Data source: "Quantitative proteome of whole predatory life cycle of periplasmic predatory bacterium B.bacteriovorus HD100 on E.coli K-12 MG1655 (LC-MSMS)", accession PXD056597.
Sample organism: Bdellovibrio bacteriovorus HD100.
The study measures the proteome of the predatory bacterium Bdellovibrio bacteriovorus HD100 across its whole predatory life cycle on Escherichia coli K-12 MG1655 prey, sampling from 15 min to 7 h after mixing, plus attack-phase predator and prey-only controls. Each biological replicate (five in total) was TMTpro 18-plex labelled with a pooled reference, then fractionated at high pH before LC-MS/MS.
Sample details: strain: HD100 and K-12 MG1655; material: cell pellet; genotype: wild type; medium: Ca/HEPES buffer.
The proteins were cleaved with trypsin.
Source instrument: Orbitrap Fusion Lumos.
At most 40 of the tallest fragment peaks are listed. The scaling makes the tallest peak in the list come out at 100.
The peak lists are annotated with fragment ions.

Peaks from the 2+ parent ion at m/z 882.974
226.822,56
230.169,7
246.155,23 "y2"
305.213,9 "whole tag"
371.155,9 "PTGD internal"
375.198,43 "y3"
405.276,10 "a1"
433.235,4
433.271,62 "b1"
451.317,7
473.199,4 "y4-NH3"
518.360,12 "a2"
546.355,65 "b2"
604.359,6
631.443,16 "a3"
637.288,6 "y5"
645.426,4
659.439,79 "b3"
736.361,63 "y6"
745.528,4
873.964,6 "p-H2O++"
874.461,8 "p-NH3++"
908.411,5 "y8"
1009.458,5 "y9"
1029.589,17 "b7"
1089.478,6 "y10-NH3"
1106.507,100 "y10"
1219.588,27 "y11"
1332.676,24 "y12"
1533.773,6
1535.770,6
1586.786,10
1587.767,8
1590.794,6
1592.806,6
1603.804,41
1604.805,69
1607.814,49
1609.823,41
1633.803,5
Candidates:
1. (tmtpro)-QLLPTGDVFDEAR - 99%
Mods: a TMTpro tag on the N-terminus; Formula: C72[13C]7H126N18[15N]2O25; Monoisotopic mass: 1763.9379 Da; Cleavages seen: 9 of 12; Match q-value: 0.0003; Source protein: Glutamine-dependent NAD(+) synthetase (nadE, Q6MGT5); Species: Bdellovibrio bacteriovorus; Precursor neutral mass: 1763.933 Da